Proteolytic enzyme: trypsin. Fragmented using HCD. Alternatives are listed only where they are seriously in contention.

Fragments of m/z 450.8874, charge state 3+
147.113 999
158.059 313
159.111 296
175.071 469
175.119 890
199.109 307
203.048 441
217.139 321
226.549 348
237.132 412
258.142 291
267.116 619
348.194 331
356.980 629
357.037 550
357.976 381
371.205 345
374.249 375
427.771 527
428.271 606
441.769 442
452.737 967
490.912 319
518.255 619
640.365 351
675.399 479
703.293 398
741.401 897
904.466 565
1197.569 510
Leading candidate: DSIMYTEHAKR (prob. 99%)
Calculated monoisotopic mass: 1349.6398 Da; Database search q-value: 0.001; Order not shown by the fragments: D1-I3, E7-H8, A9-K10
Ions assigned: 175.119: y1+; 374.249: y3+; 640.365: y5+; 741.401: y6+; 371.205: y6++; 904.466: y7+; 452.737: y7++; 518.255: y8++; 175.071: a2+